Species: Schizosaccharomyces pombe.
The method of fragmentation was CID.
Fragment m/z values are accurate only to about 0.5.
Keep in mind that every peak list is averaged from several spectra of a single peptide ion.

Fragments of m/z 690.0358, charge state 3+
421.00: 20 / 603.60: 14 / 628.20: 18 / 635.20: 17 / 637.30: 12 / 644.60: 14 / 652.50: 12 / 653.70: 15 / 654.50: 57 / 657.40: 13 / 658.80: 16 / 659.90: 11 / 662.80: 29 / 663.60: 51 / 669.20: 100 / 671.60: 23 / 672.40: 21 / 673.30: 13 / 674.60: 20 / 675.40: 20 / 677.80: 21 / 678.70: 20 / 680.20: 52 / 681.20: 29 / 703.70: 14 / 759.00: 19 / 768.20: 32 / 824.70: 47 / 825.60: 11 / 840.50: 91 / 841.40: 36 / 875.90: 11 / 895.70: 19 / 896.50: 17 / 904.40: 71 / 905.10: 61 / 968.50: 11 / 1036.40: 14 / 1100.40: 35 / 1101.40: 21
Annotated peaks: b3 (421.00), y16^3 (603.60), y6 (628.20), b11-18^2 (654.50), b11^2 (663.60), y13^2 (703.70), y14-18^2 (759.00), y14^2 (768.20), y15^2 (824.70), y8 (840.50), y8 M+1 (841.40), y16^2 (904.40), y9 (968.50), b9 (1100.40), b9 M+1 (1101.40)
Candidate sequences:
  M[+15.9949]LC[+57.0215]IEHSNVKPDVVILGK	0.90
Modified residues: oxidation on M1 and carbamidomethylation on C3
Monoisotopic mass: 2067.0857 Da
Matched intensity: 48%
Cleavages seen: 8 of 17
Protein match: Ornithine aminotransferase car2 (car2, Q9P7L5)
Location: 258-275